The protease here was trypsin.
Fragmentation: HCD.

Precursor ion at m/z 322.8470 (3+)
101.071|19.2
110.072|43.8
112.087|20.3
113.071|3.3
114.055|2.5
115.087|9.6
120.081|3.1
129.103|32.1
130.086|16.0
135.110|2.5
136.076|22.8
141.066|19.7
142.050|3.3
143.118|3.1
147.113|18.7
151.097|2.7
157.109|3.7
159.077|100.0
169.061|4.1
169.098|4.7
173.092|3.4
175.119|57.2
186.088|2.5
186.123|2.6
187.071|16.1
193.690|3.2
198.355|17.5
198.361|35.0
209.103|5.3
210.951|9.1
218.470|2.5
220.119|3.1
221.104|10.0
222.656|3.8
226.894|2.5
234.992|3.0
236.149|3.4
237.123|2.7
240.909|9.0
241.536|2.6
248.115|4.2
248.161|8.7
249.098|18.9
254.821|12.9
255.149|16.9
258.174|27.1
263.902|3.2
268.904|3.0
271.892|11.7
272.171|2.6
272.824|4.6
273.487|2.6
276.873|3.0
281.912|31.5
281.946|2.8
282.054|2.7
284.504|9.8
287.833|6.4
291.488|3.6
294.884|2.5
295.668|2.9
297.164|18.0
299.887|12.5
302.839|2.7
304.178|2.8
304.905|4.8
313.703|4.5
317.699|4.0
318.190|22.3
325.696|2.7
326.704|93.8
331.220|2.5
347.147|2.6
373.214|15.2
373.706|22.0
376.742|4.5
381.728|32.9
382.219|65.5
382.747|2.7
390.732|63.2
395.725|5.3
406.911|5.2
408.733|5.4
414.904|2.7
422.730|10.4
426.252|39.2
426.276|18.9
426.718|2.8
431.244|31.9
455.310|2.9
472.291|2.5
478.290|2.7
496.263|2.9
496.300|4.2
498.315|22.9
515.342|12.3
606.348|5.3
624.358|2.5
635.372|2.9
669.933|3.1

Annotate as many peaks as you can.
ion	m/z
y1+ +R	175.119
y2+ +R	331.220
y3++ +L	222.656
y4+ +A	515.342
y4++	258.174
y5++ +H	326.704
y6++ +Q	390.732
y7++ +A	426.252
y7+++	284.504
b2+ +DA	187.071
y1-H2O+	157.109
y4-NH3+	498.315
y5-NH3+	635.372
y5-NH3++	318.190
y6-NH3++	382.219
b2-H2O+	169.061
a2+	159.077
int(HA)	209.103
int(HALR)	478.290
imm Q	101.071
imm H	110.072
imm R-NH3	112.087

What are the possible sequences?
DAQHALRR (99%)